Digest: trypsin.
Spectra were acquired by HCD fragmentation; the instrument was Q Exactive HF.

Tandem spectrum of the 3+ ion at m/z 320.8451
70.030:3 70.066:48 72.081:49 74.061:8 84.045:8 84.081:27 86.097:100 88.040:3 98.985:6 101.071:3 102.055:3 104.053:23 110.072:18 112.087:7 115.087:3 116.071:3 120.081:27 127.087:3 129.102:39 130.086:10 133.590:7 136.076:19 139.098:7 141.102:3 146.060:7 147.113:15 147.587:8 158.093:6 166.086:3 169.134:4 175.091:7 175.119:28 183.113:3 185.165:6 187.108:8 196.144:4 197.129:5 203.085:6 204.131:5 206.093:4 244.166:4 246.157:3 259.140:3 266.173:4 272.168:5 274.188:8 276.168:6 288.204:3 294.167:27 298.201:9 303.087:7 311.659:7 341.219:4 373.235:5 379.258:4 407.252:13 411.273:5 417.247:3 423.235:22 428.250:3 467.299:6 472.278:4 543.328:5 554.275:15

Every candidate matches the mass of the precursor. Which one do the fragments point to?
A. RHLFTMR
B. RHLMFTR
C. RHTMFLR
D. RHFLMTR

Best fit: B
Matched b and y ions: 6 for A, 8 for B, 4 for C and 4 for D.

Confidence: confident
Fragment annotation:
175.12  y1 +R
276.17  y2 +T
423.24  y3 +F
554.28  y4 +M
294.17  b2 +RH
147.59  b2^2+
407.25  b3 +L
204.13  b3^2+
158.09  y1-NH3
259.14  y2-NH3
266.17  a2
379.26  a3
74.06  imm. T
86.10  imm. L/I
104.05  imm. M
110.07  imm. H
112.09  imm. R-NH3
120.08  imm. F